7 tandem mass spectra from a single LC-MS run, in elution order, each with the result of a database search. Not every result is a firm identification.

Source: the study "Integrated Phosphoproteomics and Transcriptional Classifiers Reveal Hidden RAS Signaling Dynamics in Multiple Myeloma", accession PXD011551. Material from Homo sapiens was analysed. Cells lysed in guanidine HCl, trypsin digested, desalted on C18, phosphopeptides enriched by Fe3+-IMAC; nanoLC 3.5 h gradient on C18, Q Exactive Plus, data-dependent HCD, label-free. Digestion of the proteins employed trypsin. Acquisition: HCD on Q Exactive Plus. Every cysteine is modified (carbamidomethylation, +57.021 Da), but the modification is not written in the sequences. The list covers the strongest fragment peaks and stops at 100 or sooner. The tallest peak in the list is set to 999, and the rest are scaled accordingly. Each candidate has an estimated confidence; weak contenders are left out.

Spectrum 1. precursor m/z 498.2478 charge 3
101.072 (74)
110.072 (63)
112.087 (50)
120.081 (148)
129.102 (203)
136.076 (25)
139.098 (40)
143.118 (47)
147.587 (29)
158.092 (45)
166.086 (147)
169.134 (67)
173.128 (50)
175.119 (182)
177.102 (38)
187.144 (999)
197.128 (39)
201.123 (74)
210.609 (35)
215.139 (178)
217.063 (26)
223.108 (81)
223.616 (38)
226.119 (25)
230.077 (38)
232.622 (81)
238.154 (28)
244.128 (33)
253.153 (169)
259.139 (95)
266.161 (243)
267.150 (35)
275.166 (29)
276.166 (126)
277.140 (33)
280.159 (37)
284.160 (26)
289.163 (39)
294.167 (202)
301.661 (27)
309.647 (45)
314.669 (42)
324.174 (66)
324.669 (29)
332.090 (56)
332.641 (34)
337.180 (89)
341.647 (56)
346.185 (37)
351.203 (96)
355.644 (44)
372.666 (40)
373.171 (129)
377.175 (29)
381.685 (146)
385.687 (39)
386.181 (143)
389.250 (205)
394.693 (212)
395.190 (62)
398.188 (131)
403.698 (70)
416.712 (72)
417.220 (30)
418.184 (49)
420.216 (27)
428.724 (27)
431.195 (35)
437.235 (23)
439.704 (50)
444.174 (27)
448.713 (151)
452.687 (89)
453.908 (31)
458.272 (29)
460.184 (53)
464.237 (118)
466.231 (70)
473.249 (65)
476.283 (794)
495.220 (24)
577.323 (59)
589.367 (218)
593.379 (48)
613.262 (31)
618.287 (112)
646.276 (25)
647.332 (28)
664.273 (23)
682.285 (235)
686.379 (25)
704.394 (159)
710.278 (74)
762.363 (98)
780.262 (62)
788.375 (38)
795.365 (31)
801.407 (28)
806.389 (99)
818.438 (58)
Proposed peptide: RHTS(ph)LNDLSLTR (prob. 0.55) / RHT(ph)SLNDLSLTR (prob. 0.40)
Fragment matches (first sequence):
- y4, 476.28
- y5, 589.37
- y3, 389.25
- b2, 294.17
- y1, 175.12
- y6, 704.39
- y2, 276.17
- b4-98, 464.24
- b7-98, 806.39
- y2-17, 259.14
- b7^2, 452.69
- b4-98^2, 232.62
- b7-98^2, 403.70
- immonium H, 110.07
- b5-98, 577.32
- y7, 818.44
- immonium R-17, 112.09
- y1-17, 158.09
- b5-98^2, 289.16
- b6-98^2, 346.19
- b2-17, 277.14
- y4-18, 458.27
- b2^2, 147.59
- y7-17, 801.41
- b7-17^2, 444.17
- y6-18, 686.38

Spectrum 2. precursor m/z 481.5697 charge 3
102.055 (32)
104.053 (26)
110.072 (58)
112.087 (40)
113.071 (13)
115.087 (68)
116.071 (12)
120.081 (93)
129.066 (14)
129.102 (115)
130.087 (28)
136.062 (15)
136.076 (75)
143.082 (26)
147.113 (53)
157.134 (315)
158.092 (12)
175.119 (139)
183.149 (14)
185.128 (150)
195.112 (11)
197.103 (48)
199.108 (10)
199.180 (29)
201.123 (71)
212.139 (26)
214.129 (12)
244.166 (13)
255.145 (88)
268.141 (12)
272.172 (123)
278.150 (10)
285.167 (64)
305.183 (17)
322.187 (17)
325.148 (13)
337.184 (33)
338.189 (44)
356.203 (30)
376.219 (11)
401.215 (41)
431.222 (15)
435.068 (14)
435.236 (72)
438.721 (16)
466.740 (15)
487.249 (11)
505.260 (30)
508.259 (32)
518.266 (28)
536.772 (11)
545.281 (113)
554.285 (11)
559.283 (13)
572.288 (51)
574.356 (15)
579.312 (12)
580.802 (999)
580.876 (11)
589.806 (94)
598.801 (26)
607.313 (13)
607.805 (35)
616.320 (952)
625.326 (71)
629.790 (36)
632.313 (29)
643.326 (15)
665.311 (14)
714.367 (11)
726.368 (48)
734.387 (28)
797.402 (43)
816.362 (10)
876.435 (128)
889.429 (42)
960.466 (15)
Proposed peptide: LAAGRPFNT(ph)YPR (prob. 0.99)
Precursor error: +0.4 ppm; Cleavages seen: 5 of 11
Fragment matches:
- y10-98^2, 580.80
- y11-98^2, 616.32
- a2, 157.13
- b2, 185.13
- y1, 175.12
- y7-98, 876.44
- y2, 272.17
- y9-98^2, 545.28
- immonium F, 120.08
- y2-17, 255.15
- immonium Y, 136.08
- y3, 435.24
- internal-AA-28, 115.09
- internal-AGR, 285.17
- immonium R-17, 112.09
- y10^2, 629.79
- internal-AAGR, 356.20
- y5-98, 632.31
- internal-AA, 143.08
- y7-98^2, 438.72
- internal-AG, 129.07
- y11^2, 665.31
- y1-17, 158.09
- internal-GR, 214.13

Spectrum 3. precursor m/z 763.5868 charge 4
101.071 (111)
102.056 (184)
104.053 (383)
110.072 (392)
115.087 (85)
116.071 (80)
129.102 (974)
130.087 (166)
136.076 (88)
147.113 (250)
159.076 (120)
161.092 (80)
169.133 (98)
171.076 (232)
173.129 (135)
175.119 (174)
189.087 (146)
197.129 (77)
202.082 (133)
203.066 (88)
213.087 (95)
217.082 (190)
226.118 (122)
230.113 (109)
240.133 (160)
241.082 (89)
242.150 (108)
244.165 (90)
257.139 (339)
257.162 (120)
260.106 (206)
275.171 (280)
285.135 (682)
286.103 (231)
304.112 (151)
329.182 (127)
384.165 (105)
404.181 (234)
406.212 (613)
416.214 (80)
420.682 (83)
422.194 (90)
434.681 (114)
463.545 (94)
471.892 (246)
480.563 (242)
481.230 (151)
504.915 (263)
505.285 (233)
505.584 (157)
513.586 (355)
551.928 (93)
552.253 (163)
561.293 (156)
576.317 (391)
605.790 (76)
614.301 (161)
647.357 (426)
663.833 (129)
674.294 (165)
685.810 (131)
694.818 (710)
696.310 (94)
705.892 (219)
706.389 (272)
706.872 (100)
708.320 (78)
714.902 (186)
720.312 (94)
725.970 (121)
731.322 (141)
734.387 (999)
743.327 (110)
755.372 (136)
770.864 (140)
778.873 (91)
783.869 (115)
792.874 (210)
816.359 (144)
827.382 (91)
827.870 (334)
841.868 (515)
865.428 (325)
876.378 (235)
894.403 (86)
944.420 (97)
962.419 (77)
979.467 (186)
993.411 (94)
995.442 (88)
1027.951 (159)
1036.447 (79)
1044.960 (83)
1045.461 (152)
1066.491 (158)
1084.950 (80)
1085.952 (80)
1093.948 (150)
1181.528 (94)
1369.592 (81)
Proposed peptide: HFHASQCPRPTS(ph)PVSTDSNMSAAVMQK (prob. 0.85) / HFHASQCPRPT(ph)SPVSTDSNMSAAVMQK (prob. 0.10)
Precursor error: -0.6 ppm; Cleavages seen: 17 of 26
Fragment matches (first sequence):
- y7, 734.39
- y1-18, 129.10
- b12-98^2, 694.82
- b2, 285.14
- y3, 406.21
- b14^2, 841.87
- y6, 647.36
- immonium H, 110.07
- y5, 576.32
- immonium M, 104.05
- a2, 257.14
- y8, 865.43
- y2, 275.17
- y1, 147.11
- b15-18^2, 876.38
- b3-18, 404.18
- y4, 505.29
- internal-ST-18, 171.08
- internal-STD-18, 286.10
- b14-98^2, 792.87
- internal-MQ, 260.11
- internal-TD, 217.08
- y9, 979.47
- y1-17, 130.09
- b9-18^2, 552.25
- y10, 1066.49
- b19-98^2 M+1, 1045.46
- internal-STD, 304.11
- y9-18^2, 481.23
- b19^2, 1093.95
- internal-ST, 189.09
- internal-SN, 202.08
- internal-SAAV, 329.18
- internal-AS, 159.08
- y2-18, 257.16
- b7^2, 434.68
- immonium Q, 101.07
- internal-SAA, 230.11
- internal-AAV, 242.15
- internal-PV-28, 169.13
- b17-98^2, 944.42
- b17^2, 993.41
- y11, 1181.53
- y19^3, 696.31
- b3, 422.19
- internal-DS, 203.07
- b19-98^2, 1044.96
- y13, 1369.59
- internal-ST-28, 161.09
- b19-18^2, 1084.95
- b6, 708.32
- internal-PV, 197.13

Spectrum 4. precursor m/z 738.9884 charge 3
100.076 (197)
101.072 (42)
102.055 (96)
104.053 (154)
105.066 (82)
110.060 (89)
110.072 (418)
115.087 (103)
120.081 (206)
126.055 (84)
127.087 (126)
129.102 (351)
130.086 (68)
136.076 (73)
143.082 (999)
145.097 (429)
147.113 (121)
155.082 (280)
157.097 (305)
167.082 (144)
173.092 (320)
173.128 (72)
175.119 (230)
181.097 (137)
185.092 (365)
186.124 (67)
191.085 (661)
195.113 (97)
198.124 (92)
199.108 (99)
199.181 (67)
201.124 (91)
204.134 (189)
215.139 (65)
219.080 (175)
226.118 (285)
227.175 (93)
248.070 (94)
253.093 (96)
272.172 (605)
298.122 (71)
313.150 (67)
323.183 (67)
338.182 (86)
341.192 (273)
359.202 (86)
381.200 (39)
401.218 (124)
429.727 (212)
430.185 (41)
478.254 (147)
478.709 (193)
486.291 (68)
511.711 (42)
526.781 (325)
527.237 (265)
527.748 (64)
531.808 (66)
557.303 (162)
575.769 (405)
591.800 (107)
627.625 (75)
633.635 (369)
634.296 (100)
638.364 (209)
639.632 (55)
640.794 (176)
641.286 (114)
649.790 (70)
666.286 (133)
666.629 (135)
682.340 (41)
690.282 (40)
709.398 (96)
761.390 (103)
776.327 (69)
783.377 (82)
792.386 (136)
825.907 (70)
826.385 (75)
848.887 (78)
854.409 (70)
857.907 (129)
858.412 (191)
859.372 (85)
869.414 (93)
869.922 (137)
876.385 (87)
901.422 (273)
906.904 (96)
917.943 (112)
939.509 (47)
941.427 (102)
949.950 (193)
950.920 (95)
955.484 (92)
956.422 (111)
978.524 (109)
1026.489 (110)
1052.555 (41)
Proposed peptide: SMPSMGYM(ox)THTVS(ph)APSLHGK (prob. 0.98)
Precursor error: +5.6 ppm; Cleavages seen: 6 of 19
Fragment matches:
- a2, 191.09
- immonium H, 110.07
- y1-18, 129.10
- y3, 341.19
- y17-98^2, 901.42
- y6, 638.36
- y18-98^2, 949.95
- y16-98^2 M+1, 858.41
- y2, 204.13
- b2, 219.08
- immonium M, 104.05
- y15-98^2, 792.39
- y16-98^2, 857.91
- y1, 147.11
- y7, 709.40
- internal-HTV, 338.18
- y8-17, 859.37
- immonium Y, 136.08
- b3-18, 298.12
- y1-17, 130.09
- y2-18, 186.12
- y3-18, 323.18
- y13-98^2, 682.34
- y8-17^2, 430.19

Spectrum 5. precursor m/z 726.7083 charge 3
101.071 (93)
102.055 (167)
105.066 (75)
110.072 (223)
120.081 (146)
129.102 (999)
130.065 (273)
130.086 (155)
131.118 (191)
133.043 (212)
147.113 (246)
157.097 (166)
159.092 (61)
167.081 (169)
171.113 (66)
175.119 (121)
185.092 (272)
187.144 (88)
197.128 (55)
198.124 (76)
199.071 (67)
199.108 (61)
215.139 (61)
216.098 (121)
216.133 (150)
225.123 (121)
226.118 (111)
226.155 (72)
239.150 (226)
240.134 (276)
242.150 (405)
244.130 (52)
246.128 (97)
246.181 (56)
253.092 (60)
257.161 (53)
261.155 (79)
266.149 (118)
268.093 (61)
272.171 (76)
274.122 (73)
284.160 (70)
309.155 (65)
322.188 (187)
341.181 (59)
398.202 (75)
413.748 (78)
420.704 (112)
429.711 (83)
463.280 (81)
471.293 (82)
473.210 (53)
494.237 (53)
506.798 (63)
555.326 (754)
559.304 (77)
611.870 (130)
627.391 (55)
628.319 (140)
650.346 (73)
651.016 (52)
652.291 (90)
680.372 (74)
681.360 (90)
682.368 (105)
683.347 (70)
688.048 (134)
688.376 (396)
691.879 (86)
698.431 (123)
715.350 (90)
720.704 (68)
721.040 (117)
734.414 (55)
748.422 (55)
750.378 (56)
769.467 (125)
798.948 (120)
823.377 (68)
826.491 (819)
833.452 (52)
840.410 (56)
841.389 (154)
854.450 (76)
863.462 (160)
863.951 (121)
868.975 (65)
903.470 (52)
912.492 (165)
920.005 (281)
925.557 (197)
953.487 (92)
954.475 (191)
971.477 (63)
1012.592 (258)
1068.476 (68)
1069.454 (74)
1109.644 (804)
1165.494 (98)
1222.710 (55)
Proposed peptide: QKSAS(ph)TLCLPSVGAARPQVK (prob. 0.95)
Precursor error: +0.1 ppm; Cleavages seen: 15 of 19
Fragment matches:
- y1-18, 129.10
- y8, 826.49
- y11, 1109.64
- y11^2, 555.33
- b2-17, 240.13
- internal-PS, 185.09
- y10, 1012.59
- y1, 147.11
- b2-18, 239.15
- immonium C(cam), 133.04
- y9, 925.56
- internal-PS-18, 167.08
- internal-VG, 157.10
- y18-98^2, 912.49
- y1-17, 130.09
- internal-KS, 216.13
- b2-18^2, 120.08
- y12^2, 611.87
- y7, 769.47
- y6, 698.43
- y15^2, 798.95
- internal-PSV-18, 266.15
- prec-17^3, 721.04
- internal-PQ, 226.12
- internal-LC-28, 246.13
- a1, 101.07
- internal-TL-28, 187.14
- y13^2, 691.88
- b8-98^2, 429.71
- y4, 471.29
- y9^2, 463.28
- y8^2, 413.75
- internal-PQ-28, 198.12
- b4-17, 398.20
- internal-LC, 274.12
- internal-PSV, 284.16
- prec-18^3, 720.70
- y17-98^2, 868.98
- y10^2, 506.80
- internal-TL, 215.14
- internal-PSVG, 341.18
- y2, 246.18
- internal-TL-18, 197.13
- y14^2, 748.42
- y5, 627.39
- y12, 1222.71
- b2, 257.16
- y16-98^2, 833.45
- internal-SVG, 244.13

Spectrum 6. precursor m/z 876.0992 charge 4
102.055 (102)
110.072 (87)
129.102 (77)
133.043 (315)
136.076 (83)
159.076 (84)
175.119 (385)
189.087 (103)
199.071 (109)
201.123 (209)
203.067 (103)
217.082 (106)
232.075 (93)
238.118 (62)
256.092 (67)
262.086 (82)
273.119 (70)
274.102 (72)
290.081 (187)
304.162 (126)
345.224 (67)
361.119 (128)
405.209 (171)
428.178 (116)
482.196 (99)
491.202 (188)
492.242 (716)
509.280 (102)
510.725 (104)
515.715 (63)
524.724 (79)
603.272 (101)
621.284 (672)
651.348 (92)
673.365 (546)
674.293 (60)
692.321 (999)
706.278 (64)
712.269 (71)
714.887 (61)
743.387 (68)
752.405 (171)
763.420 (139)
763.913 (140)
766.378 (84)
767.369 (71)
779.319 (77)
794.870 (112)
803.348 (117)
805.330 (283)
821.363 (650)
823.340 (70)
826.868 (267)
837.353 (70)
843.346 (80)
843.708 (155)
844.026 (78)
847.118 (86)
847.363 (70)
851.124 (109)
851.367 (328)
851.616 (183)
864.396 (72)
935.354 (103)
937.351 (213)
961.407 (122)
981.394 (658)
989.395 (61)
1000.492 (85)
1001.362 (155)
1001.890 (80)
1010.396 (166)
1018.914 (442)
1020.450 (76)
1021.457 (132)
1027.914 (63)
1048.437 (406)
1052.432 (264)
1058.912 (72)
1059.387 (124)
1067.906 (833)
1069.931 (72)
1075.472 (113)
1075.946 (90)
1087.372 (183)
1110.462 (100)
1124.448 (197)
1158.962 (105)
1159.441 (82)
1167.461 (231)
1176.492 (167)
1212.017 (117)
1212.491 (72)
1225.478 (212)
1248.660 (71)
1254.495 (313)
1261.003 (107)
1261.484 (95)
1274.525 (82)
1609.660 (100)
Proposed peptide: SEDADRCTLPEHES(ph)PSQDISDACEAESTER (prob. 0.99)
Precursor error: +1.7 ppm; Cleavages seen: 17 of 29
Fragment matches:
- y6, 692.32
- b18^2, 1067.91
- y4, 492.24
- y5, 621.28
- y8, 981.39
- y7, 821.36
- b18-98^2, 1018.91
- b9, 1048.44
- y1, 175.12
- immonium C(cam), 133.04
- y11, 1254.50
- b14-98^2, 805.33
- y9, 1052.43
- y10, 1167.46
- b24^3, 937.35
- b21^2, 1225.48
- internal-IS, 201.12
- b19^2, 1124.45
- y8^2, 491.20
- internal-CE, 290.08
- y3, 405.21
- b21-98^2, 1176.49
- b17^2, 1010.40
- internal-ACE, 361.12
- y2, 304.16
- b18-17^2, 1059.39
- b17-98^2, 961.41
- b22-98^2, 1212.02
- y7-18, 803.35
- internal-PSQD, 428.18
- b2-18, 199.07
- b22^2, 1261.00
- b2, 217.08
- b20-18^2, 1158.96
- b8, 935.35
- a2, 189.09
- internal-SD, 203.07
- immonium E, 102.06
- y5-18, 603.27
- b14-98, 1609.66
- y8-18^2, 482.20
- internal-AC, 232.08
- immonium H, 110.07
- b11, 1274.53
- internal-CT, 262.09
- b20-17^2, 1159.44
- b9^2, 524.72
- internal-SDA, 274.10
- b18^3, 712.27
- internal-SDA-18, 256.09
- b9-18^2, 515.72

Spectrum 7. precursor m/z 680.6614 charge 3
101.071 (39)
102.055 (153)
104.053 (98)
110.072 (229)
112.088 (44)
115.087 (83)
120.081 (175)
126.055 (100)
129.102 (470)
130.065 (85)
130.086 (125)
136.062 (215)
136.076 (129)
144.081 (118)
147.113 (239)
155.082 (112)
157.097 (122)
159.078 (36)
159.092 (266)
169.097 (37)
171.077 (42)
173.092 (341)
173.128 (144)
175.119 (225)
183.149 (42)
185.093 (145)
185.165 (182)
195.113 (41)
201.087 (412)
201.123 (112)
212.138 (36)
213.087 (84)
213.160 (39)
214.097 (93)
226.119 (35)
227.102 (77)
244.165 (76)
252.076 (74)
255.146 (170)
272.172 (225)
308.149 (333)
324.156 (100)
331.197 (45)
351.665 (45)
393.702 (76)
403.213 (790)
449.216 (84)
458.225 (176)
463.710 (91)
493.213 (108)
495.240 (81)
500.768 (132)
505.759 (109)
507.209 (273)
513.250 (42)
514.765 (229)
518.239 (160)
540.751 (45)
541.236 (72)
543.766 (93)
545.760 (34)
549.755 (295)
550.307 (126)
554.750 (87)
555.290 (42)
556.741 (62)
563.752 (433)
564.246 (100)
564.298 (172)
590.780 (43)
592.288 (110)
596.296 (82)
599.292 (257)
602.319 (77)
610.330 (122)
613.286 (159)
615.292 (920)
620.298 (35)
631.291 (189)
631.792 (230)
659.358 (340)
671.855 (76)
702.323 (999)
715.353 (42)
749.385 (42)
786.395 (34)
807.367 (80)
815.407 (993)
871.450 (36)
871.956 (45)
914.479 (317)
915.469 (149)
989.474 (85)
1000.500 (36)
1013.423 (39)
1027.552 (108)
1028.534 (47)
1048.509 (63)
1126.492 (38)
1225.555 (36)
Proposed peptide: AEMKRS(ph)TELVLSPDMPR (prob. 0.60) / AEMKRST(ph)ELVLSPDMPR (prob. 0.40)
Fragment matches (first sequence):
- y6, 702.32
- y7, 815.41
- y5, 615.29
- y3, 403.21
- b9^2, 563.75
- b2, 201.09
- a2, 173.09
- y5^2, 308.15
- y8, 914.48
- b8^2, 507.21
- b5-17, 599.29
- b9-98^2, 514.77
- y1, 175.12
- y2, 272.17
- internal-LV-28, 185.17
- b8-98^2, 458.23
- b10-98^2, 564.30
- y2-17, 255.15
- y4, 518.24
- b10^2, 613.29
- immonium E, 102.06
- internal-SP, 185.09
- internal-LS-28, 173.13
- internal-SP-28, 157.10
- internal-LS, 201.12
- y9, 1027.55
- immonium M, 104.05
- b9-18^2, 554.75
- internal-PD, 213.09
- b7-98^2, 393.70
- y6^2, 351.67
- y15-98^2 M+1, 871.96
- immonium R-17, 112.09
- internal-LV, 213.16
- b9, 1126.49
- y15-98^2, 871.45
- b10, 1225.56
- b7-98, 786.40